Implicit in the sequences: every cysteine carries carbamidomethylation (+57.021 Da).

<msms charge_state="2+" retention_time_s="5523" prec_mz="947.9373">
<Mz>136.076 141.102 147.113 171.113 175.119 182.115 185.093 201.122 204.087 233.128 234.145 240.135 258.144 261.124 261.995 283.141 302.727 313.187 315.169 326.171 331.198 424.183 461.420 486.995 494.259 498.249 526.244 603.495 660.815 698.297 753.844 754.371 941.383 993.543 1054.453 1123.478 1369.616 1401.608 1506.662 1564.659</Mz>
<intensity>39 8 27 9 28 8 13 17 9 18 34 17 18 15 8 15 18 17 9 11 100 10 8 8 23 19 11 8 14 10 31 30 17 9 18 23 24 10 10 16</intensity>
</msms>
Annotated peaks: y1 147.11, y2 234.15, y3 331.20, y4 494.26, y6 754.37, y13 1369.62, y14 1506.66, y14^2 753.84, b3 258.14, b5 526.24, b7 698.30, b10 941.38, b11 1054.45, b14 1401.61, b15 1564.66, y3-H2O 313.19, b3-H2O 240.14, b12-H2O 1123.48, a5 498.25, int. SP 185.09, int. SL 201.12, int. PY-CO 233.13, int. PY 261.12, int. PYY 424.18, imm(Y) 136.08
Assignment: GSLMHGDGDALSPYYPSK - 0.99
Formula: C83H123N21O28S
Theoretical neutral mass: 1893.8567 Da
Intensity explained: 77%
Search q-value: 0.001
Organism: Caenorhabditis elegans
Order taken from the database: G1-L3, G6-D7, G8-A10, P13-Y14

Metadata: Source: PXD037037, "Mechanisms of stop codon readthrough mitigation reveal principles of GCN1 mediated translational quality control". The study's record names Caenorhabditis elegans and Homo sapiens. Digested with trypsin. Peptides were fragmented with HCD and the spectra were recorded on Q Exactive HF.